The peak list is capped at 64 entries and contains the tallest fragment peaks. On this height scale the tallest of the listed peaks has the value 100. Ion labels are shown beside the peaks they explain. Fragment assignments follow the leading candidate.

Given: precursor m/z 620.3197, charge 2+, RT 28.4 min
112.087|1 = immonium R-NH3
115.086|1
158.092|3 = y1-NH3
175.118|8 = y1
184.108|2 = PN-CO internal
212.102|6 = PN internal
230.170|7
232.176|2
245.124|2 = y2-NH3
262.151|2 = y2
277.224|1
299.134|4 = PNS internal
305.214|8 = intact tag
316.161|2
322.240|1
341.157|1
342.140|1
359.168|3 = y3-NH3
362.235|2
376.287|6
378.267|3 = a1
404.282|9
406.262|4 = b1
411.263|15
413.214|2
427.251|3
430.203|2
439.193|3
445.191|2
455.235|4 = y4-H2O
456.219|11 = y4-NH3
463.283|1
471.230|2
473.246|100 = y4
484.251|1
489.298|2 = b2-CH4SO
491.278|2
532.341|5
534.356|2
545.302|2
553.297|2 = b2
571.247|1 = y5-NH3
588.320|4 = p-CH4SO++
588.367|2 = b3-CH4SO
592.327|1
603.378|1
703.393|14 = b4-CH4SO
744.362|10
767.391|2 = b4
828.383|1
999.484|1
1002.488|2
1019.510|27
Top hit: (+304.21)-TM(+15.99)VDPNSR 0.99
Molecular formula: C44[13C]7H87N13[15N]2O18S
Precursor error: -0.1 ppm
Cleavages seen: 5 of 7
Source protein: Alpha-parvin (Parva, Q9EPC1)
Species: Mus musculus
Neutral mass: 1238.625 Da

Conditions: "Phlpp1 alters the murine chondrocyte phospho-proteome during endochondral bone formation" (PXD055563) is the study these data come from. The sample was taken from Mus musculus. Experimental condition: material: chondrocytes; extract: total protein (unenriched); fraction: 04. Proteolysis was carried out with trypsin. Instrument used: Orbitrap Fusion Lumos.